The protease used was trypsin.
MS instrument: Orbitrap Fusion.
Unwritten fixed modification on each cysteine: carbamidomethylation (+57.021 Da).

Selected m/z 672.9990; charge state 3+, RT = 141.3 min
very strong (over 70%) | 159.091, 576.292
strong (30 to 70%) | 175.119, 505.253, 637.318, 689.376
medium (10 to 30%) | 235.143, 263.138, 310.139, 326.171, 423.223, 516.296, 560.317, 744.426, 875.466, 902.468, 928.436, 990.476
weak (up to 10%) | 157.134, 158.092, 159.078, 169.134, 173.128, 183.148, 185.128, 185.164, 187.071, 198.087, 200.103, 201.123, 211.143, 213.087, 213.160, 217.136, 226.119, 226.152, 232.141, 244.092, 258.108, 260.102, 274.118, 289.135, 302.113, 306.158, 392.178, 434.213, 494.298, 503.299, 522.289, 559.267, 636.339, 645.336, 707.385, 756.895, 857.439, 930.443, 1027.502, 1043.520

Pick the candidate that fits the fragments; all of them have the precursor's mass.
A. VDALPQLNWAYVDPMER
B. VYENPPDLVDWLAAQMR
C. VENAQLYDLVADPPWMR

Answer: B

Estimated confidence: firm
Ions assigned:
| m/z | ion |
|---|---|
| 576.292 | y5 |
| 159.091 | imm W |
| 689.376 | y6 |
| 505.253 | y4 |
| 637.318 | PPDLVD internal |
| 175.119 | y1 |
| 875.466 | y7 |
| 235.143 | a2 |
| 310.139 | PPD internal |
| 990.476 | y8 |
| 263.138 | b2 |
| 326.171 | PDL internal |
| 423.223 | PPDL internal |
| 928.436 | b8 |
| 185.128 | LA internal |
| 274.118 | DW-CO internal |
| 306.158 | y2 |
| 158.092 | y1-NH3 |
| 157.134 | LA-CO internal |
| 1027.502 | b9 |
| 434.213 | y3 |
| 559.267 | y5-NH3 |
| 213.087 | PD internal |
| 522.289 | PPDLV internal |
| 213.160 | LV internal |
| 302.113 | DW internal |
| 392.178 | b3 |
| 185.164 | LV-CO internal |
| 244.092 | EN internal |
| 289.135 | y2-NH3 |
| 200.103 | AQ internal |